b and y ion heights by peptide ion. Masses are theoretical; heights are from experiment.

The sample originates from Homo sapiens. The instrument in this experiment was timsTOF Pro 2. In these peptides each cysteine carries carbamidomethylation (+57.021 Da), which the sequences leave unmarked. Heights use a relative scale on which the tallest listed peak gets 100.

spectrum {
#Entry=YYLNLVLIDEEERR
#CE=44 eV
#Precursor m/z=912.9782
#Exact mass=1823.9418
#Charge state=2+
|peak|m/z|相対強度|帰属|
|---|---|---|---|
|1|1498.822|11|y12|
|2|1271.695|26|y10|
|3|1158.611|47|y9|
|4|1059.543|11|y8|
|5|992.582|47|b8|
|6|946.459|26|y7|
|7|833.375|71|y6|
|8|766.413|31|b6|
|9|718.348|33|y5|
|10|667.345|12|b5|
|11|554.261|51|b4|
|12|460.263|69|y3|
|13|331.220|82|y2|
|14|327.134|100|b2|
}

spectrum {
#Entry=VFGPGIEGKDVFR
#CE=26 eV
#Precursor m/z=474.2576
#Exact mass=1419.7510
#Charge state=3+
|peak|m/z|相対強度|帰属|
|---|---|---|---|
|1|1174.621|11|y11|
|2|1117.600|10|y10|
|3|1020.547|32|y9|
|4|1000.510|40|b10|
|5|963.526|45|y8|
|6|885.483|25|b9|
|7|850.442|49|y7|
|8|721.399|51|y6|
|9|700.366|11|b7|
|10|664.378|9|y5|
|11|661.349|56|y12²⁺|
|12|587.814|64|y11²⁺|
|13|559.304|47|y10²⁺|
|14|536.283|48|y4|
|15|510.777|100|y9²⁺|
|16|482.267|44|y8²⁺|
|17|425.725|72|y7²⁺|
|18|421.256|75|y3|
|19|361.203|20|y6²⁺|
|20|332.692|24|y5²⁺|
|21|322.187|13|y2|
}

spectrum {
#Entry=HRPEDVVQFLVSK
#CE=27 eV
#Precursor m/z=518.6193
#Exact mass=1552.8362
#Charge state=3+
|peak|m/z|相対強度|帰属|
|---|---|---|---|
|1|1108.553|31|b9|
|2|961.485|8|b8|
|3|919.561|18|y8|
|4|833.426|7|b7|
|5|820.493|8|y7|
|6|734.358|55|b6|
|7|721.424|22|y6|
|8|708.896|46|y12²⁺|
|9|704.373|38|b12²⁺|
|10|660.857|21|b11²⁺|
|11|635.290|45|b5|
|12|593.366|75|y5|
|13|554.780|30|b9²⁺|
|14|520.263|8|b4|
|15|481.246|45|b8²⁺|
|16|446.297|22|y4|
|17|417.217|25|b7²⁺|
|18|367.683|57|b6²⁺|
|19|333.213|25|y3|
|20|318.148|100|b5²⁺|
|21|294.167|16|b2|
|22|260.635|20|b4²⁺|
|23|234.145|43|y2|
}

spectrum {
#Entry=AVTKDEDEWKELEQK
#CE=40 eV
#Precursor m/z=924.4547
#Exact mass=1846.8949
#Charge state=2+
|peak|m/z|相対強度|帰属|
|---|---|---|---|
|1|1677.797|31|y13|
|2|1576.749|36|y12|
|3|1573.738|77|b13|
|4|1448.654|75|y11|
|5|1444.695|16|b12|
|6|1333.627|17|y10|
|7|1331.611|16|b11|
|8|1204.584|41|y9|
|9|1202.569|100|b10|
|10|1089.557|61|y8|
|11|1074.474|86|b9|
|12|960.515|17|y7|
|13|888.395|53|b8|
|14|774.436|86|y6|
|15|759.352|64|b7|
|16|646.341|86|y5|
|17|644.325|45|b6|
|18|517.298|98|y4|
|19|515.282|78|b5|
|20|404.214|47|y3|
|21|275.171|91|y2|
}

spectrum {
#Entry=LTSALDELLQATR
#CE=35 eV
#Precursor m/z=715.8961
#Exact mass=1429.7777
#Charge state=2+
|peak|m/z|相対強度|帰属|
|---|---|---|---|
|1|1317.701|7|y12|
|2|1216.653|57|y11|
|3|1129.621|26|y10|
|4|1058.584|49|y9|
|5|956.530|28|b9|
|6|945.500|70|y8|
|7|843.446|12|b8|
|8|830.473|54|y7|
|9|730.362|6|b7|
|10|701.430|41|y6|
|11|601.319|29|b6|
|12|588.346|42|y5|
|13|486.292|16|b5|
|14|475.262|61|y4|
|15|373.208|26|b4|
|16|347.204|100|y3|
|17|302.171|21|b3|
|18|276.167|27|y2|
}

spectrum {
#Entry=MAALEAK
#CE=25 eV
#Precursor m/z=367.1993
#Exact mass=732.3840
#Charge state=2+
|peak|m/z|相対強度|帰属|
|---|---|---|---|
|1|602.351|58|y6|
|2|531.314|96|y5|
|3|460.277|100|y4|
|4|347.193|47|y3|
|5|274.122|78|b3|
|6|218.150|90|y2|
}

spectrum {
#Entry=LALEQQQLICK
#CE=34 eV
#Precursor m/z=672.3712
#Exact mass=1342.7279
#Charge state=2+
|peak|m/z|相対強度|帰属|
|---|---|---|---|
|1|1159.614|29|y9|
|2|1046.530|15|y8|
|3|917.487|59|y7|
|4|661.370|52|y5|
|5|555.314|95|b5|
|6|533.312|100|y4|
|7|420.228|15|y3|
}

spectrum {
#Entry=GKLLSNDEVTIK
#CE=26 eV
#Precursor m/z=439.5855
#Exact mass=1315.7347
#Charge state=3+
|peak|m/z|相対強度|帰属|
|---|---|---|---|
|1|818.425|78|y7|
|2|589.356|22|y5|
|3|460.313|100|y4|
|4|412.292|86|b4|
|5|361.245|82|y3|
}

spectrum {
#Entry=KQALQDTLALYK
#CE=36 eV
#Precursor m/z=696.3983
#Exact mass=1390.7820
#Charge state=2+
|peak|m/z|相対強度|帰属|
|---|---|---|---|
|1|1263.694|57|y11|
|2|1245.684|31|b11|
|3|1135.636|77|y10|
|4|1082.620|67|b10|
|5|1064.599|32|y9|
|6|969.536|69|b9|
|7|951.515|80|y8|
|8|898.499|37|b8|
|9|823.456|63|y7|
|10|785.415|15|b7|
|11|708.429|41|y6|
|12|684.367|93|b6|
|13|607.381|65|y5|
|14|569.341|35|b5|
|15|494.297|90|y4|
|16|441.282|100|b4|
|17|423.260|93|y3|
|18|328.198|64|b3|
|19|310.176|70|y2|
|20|257.161|77|b2|
}

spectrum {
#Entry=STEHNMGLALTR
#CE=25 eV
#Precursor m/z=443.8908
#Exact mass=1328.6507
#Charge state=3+
|peak|m/z|相対強度|帰属|
|---|---|---|---|
|1|573.372|30|y5|
|2|569.231|65|b5|
|3|460.288|100|y4|
|4|389.251|13|y3|
|5|276.167|39|y2|
}

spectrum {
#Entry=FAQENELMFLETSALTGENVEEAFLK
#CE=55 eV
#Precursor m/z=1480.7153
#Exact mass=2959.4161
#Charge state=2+
|peak|m/z|相対強度|帰属|
|---|---|---|---|
|1|1608.812|16|y15|
|2|1507.764|16|y14|
|3|1453.667|55|b12|
|4|1420.732|45|y13|
|5|1352.619|18|b11|
|6|1349.695|34|y12|
|7|1236.611|34|y11|
|8|1223.577|32|b10|
|9|1135.563|61|y10|
|10|1110.492|34|b9|
|11|1078.542|42|y9|
|12|949.499|19|y8|
|13|832.384|52|b7|
|14|736.388|77|y6|
|15|719.299|16|b6|
|16|590.257|40|b5|
|17|478.302|100|y4|
|18|407.265|81|y3|
}

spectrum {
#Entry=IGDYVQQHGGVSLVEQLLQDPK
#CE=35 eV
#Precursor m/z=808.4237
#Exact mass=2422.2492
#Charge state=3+
|peak|m/z|相対強度|帰属|
|---|---|---|---|
|1|1453.743|5|b14|
|2|1354.675|5|b13|
|3|1269.705|12|y11|
|4|1241.591|21|b12|
|5|1182.673|17|y10|
|6|1155.590|34|y21²⁺|
|7|1154.559|42|b11|
|8|1127.079|29|y20²⁺|
|9|1090.553|5|b20²⁺|
|10|1069.589|34|y9|
|11|1069.566|15|y19²⁺|
|12|1055.490|19|b10|
|13|1033.039|12|b19²⁺|
|14|988.034|25|y18²⁺|
|15|970.520|26|y8|
|16|969.010|55|b18²⁺|
|17|941.448|11|b8|
|18|938.500|6|y17²⁺|
|19|912.468|35|b17²⁺|
|20|855.926|33|b16²⁺|
|21|841.478|22|y7|
|22|810.441|28|y15²⁺|
|23|804.389|12|b7|
|24|791.897|62|b15²⁺|
|25|727.375|15|b14²⁺|
|26|713.419|22|y6|
|27|713.401|62|y13²⁺|
|28|677.841|14|b13²⁺|
|29|676.330|18|b6|
|30|635.356|11|y11²⁺|
|31|621.299|25|b12²⁺|
|32|600.335|28|y5|
|33|577.783|35|b11²⁺|
|34|548.271|18|b5|
|35|535.298|24|y9²⁺|
|36|528.249|14|b10²⁺|
|37|487.251|100|y4|
|38|471.227|5|b8²⁺|
|39|449.203|5|b4|
|40|359.193|68|y3|
|41|357.213|32|y6²⁺|
|42|286.140|86|b3|
|43|244.166|38|y2|
}

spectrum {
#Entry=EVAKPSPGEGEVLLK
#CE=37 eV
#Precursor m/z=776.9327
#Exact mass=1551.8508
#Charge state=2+
|peak|m/z|相対強度|帰属|
|---|---|---|---|
|1|1324.747|5|y13|
|2|1293.668|13|b13|
|3|1253.710|5|y12|
|4|1180.584|12|b12|
|5|1125.615|100|y11|
|6|1028.562|6|y10|
|7|952.473|35|b10|
|8|941.530|6|y9|
|9|895.452|29|b9|
|10|844.477|14|y8|
|11|658.413|5|y6|
|12|612.335|36|b6|
|13|601.392|48|y5|
|14|472.349|20|y4|
|15|428.250|12|b4|
|16|373.281|45|y3|
|17|300.155|25|b3|
|18|260.197|22|y2|
}

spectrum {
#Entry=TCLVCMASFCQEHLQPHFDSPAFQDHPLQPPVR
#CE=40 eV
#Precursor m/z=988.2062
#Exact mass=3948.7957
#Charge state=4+
|peak|m/z|相対強度|帰属|
|---|---|---|---|
|1|1382.592|20|b23²⁺|
|2|1296.641|27|y22²⁺|
|3|1107.048|21|y19²⁺|
|4|1058.574|30|y9|
|5|1050.450|54|b17²⁺|
|6|1043.019|37|y18²⁺|
|7|994.492|52|y17²⁺|
|8|943.547|8|y8|
|9|925.963|28|y16²⁺|
|10|869.364|48|b14²⁺|
|11|836.346|22|b7|
|12|806.488|19|y7|
|13|765.309|56|b6|
|14|667.354|8|y11²⁺|
|15|634.269|45|b5|
|16|474.238|100|b4|
|17|472.277|40|y8²⁺|
|18|468.293|69|y4|
|19|375.170|56|b3|
|20|262.086|8|b2|
}